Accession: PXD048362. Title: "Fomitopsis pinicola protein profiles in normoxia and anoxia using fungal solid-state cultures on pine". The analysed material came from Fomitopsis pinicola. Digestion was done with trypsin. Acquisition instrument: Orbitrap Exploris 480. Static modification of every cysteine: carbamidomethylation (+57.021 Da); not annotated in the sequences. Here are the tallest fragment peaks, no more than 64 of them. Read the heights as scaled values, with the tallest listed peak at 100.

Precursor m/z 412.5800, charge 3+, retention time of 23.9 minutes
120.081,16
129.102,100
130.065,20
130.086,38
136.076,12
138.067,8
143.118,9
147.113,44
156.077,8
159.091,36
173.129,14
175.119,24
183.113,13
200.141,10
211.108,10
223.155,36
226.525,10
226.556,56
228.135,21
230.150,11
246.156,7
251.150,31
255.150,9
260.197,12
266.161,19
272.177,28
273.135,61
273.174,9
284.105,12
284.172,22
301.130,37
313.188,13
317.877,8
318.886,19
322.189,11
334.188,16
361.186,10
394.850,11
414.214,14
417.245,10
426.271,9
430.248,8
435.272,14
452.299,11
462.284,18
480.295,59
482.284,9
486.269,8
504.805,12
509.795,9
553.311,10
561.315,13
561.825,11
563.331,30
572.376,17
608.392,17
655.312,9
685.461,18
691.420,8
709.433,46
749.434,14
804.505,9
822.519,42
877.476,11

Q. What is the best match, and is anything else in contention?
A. INWITKPVHK
Estimated confidence: 99%

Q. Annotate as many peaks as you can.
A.
147.113,y1
284.172,y2
480.295,y4
608.392,y5
709.433,y6
822.519,y7
504.805,y8 2+
561.825,y9 2+
228.135,b2
414.214,b3
129.102,y1-H2O
130.086,y1-NH3
266.161,y2-H2O
462.284,y4-H2O
691.420,y6-H2O
804.505,y7-H2O
553.311,y9-NH3 2+
211.108,b2-NH3
200.141,a2
334.188,int PVH
426.271,int TKPV
159.091,immonium W
Likely also present: HLALQIK [z=2] - b2 251.150, y2 260.197, b3 322.189, b4 435.272, b5 563.331, y5 572.376, y6 685.461